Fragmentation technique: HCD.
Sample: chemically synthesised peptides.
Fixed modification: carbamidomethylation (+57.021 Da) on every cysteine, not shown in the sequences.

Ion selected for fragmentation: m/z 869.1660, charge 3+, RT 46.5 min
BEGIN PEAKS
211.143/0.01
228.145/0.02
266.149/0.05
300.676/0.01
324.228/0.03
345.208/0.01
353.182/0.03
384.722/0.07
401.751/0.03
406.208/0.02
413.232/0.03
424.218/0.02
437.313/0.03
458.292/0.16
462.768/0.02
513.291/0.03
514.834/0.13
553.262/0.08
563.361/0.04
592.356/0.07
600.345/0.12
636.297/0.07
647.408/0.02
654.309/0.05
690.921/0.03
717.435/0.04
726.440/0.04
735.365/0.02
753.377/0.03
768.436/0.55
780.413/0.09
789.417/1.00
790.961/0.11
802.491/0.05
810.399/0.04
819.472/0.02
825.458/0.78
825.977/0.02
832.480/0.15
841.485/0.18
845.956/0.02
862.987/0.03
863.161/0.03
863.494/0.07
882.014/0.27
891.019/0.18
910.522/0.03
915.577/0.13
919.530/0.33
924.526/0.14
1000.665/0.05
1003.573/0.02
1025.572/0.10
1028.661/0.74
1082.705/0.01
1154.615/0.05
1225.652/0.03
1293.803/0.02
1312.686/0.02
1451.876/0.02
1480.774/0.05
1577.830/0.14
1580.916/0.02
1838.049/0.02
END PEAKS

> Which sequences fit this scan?
ARPPAVPLLLPPASAETVGPAPSGALR
Reliability: very high

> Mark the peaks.
789.42 is y17++, 825.46 is y9+, 1028.66 is b10+, 768.44 is y8+, 919.53 is b19++, 882.01 is b18-H2O++, 841.49 is b17++, 891.02 is b18++, 458.29 is b9++, 832.48 is b17-H2O++, 1577.83 is y17+, 924.53 is y10+, 915.58 is b9+, 514.83 is b10++, 600.35 is y6+, 790.96 is b16++, 1025.57 is y11+, 780.41 is y17-H2O++, 553.26 is PPASAE internal, 592.36 is b6+, 863.49 is precursor-NH3+++, 384.72 is y8++, 1480.77 is y16+, 1154.62 is y12+, 266.15 is PPA internal, 1000.67 is a10+, 802.49 is b8+, 563.36 is b11++, 717.44 is b15-H2O++, 726.44 is b15++, 1225.65 is y13+, 437.31 is PLLL internal, 324.23 is PLL internal, 910.52 is b19-H2O++, 353.18 is PPAS internal, 401.75 is b8++, 863.16 is precursor-H2O+++, 690.92 is b14++, 413.23 is y9++, 513.29 is y11++, 1312.69 is y14+, 1003.57 is b21++, 845.96 is y18++, 228.15 is b2+, 1838.05 is b19+, 424.22 is PPASA internal, 647.41 is b13++, 1580.92 is b16+, 462.77 is y10++, 1451.88 is b15+, 1293.80 is b13+, 300.68 is y6++, 211.14 is PL internal, 345.21 is b7++

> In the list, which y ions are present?
y6, y8, y9, y10, y11, y12, y13, y14, y16, y17 and y18.

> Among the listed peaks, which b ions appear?
b2, b6, b7, b8, b9, b10, b11, b13, b14, b15, b16, b17, b18, b19 and b21.

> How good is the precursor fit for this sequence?
The computed m/z is 869.1657; the error is therefore +0.4 ppm.